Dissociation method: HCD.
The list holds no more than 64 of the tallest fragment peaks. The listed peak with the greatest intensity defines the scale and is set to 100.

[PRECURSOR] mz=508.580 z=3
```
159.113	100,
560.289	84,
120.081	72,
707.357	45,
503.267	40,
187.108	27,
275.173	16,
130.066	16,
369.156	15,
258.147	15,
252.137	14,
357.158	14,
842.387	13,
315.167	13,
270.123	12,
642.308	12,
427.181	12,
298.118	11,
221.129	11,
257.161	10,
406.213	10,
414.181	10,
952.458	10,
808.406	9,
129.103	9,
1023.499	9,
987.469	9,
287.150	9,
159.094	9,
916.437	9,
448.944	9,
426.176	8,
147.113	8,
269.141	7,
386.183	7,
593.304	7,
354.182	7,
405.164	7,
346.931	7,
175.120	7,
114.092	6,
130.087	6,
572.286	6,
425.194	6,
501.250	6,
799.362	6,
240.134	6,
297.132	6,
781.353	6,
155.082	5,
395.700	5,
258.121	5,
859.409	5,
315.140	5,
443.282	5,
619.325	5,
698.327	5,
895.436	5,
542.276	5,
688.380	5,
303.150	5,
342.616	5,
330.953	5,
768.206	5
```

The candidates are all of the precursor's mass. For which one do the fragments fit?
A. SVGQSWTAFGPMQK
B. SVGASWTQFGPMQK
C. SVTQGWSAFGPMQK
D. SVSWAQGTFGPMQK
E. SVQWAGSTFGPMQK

Pick E, SVQWAGSTFGPMQK. Matched b and y ions stand at 9 for A, 10 for B, 9 for C, 10 for D and 16 for E.

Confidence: high
Identified fragments: 147.113 [y1 +K] | 275.173 [y2 +Q] | 406.213 [y3 +M] | 503.267 [y4 +P] | 252.137 [y4²⁺] | 560.289 [y5 +G] | 707.357 [y6 +F] | 354.182 [y6²⁺] | 808.406 [y7 +T] | 895.436 [y8 +S] | 952.458 [y9 +G] | 1023.499 [y10 +A] | 187.108 [b2 +SV] | 315.167 [b3 +Q] | 501.250 [b4 +W] | 572.286 [b5 +A] | 129.103 [y1-H2O] | 130.087 [y1-NH3] | 257.161 [y2-H2O] | 258.147 [y2-NH3] | 395.700 [y7-H2O²⁺] | 698.327 [b7-H2O] | 159.113 [a2] | 155.082 [internal-GP] | 357.158 [internal-PMQ] | 386.183 [internal-QWA] | 414.181 [internal-GPMQ] | 120.081 [imm(F)] | 159.094 [imm(W)]